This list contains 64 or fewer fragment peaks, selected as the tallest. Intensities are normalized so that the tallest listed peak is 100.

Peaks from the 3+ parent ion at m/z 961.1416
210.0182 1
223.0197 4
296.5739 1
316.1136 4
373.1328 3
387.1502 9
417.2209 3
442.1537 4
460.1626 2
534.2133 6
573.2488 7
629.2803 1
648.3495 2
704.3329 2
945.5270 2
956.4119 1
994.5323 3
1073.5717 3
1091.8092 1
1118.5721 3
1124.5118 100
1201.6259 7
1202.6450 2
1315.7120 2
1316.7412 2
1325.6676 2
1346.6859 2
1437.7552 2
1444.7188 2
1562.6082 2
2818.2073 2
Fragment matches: 417.2209 = y3; 956.4119 = y7; 1124.5118 = y9; 316.1136 = b3; 387.1502 = b4; 534.2133 = b5; 704.3329 = b7; 1444.7188 = b14; 1118.5721 = b21++; 629.2803 = b12-NH3++
Ranked matches:
1. DAEAFLGEAVDRAVITVPAYFNDNQR, 90%
Modifications: none; Precursor mass error: -0.4 ppm; Backbone bonds with an ion: 9 of 25; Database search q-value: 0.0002; From protein: Chaperone protein DnaK (dnaK, A0A060HMF2); Position in protein: 106-131; Species: Nitrososphaera viennensis; Observed mass: 2880.403 Da; Residues whose order the peaks leave open: D1-E3, L6-G7, E8-V14, I15-V17, P18-A19, Y20-F21, N22-D23, N24-R26

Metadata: The biological source of the sample is Nitrososphaera viennensis EN76. Peptides were generated by digestion with trypsin. Acquisition was done on Q Exactive Plus. The peak lists were processed by MaxQuant, which moves fragments of known charge to their 1+ m/z.